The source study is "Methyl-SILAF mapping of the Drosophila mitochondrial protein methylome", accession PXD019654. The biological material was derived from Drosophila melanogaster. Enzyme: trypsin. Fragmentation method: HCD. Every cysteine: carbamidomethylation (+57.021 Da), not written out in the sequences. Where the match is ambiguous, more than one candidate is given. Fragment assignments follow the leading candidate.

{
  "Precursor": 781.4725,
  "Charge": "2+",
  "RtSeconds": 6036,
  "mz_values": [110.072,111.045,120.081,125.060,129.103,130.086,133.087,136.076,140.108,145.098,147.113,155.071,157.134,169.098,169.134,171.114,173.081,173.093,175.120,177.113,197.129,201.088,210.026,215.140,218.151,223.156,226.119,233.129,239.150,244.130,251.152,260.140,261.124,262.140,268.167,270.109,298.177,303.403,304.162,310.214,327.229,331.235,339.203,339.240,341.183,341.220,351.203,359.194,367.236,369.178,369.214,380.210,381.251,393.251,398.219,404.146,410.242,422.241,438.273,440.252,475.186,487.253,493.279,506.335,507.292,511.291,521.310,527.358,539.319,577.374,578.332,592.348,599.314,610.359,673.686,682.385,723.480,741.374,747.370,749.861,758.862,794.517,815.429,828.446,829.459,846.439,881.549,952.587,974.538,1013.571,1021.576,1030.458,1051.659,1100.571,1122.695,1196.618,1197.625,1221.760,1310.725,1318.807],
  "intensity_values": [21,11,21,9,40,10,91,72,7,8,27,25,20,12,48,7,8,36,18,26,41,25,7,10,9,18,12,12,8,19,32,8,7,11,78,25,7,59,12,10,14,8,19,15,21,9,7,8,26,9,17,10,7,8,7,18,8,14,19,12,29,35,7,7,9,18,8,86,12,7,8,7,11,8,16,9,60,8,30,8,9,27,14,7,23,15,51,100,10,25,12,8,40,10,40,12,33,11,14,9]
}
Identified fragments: {"y1-H2O": 129.103, "y1-NH3": 130.086, "a2": 145.098, "y1": 147.113, "b2": 173.093, "y2": 218.151, "b3-H2O": 226.119, "b3": 244.130, "internal-APV": 268.167, "internal-PVL": 310.214, "y3": 331.235, "internal-AAPV": 339.203, "b4": 341.183, "internal-VAVA": 341.220, "internal-PVAV": 367.236, "internal-PVLA": 381.251, "internal-PVPV": 393.251, "b5-H2O": 422.241, "internal-PVAVA": 438.273, "b5": 440.252, "b6-H2O": 493.279, "internal-PVPVL": 506.335, "b6": 511.291, "y5": 527.358, "internal-PVPVLA": 577.374, "b7-H2O": 592.348, "b7": 610.359, "y7": 723.480, "y8": 794.517, "y9": 881.549, "y10": 952.587, "y11": 1051.659, "y12": 1122.695, "y13": 1221.760, "y14": 1318.807}
Interpretation: TAAPVAVASAPVPVLAK
Conf.: 99%
Monoisotopic mass: 1560.9239 Da | Cleavages seen: 13 of 16 | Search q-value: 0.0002 | Protein: Ccp84Ae (Ccp84Ae, O97062) | Measured neutral mass: 1560.930 Da | Order not shown by the fragments: T1-A2, P11-V12, P13-V14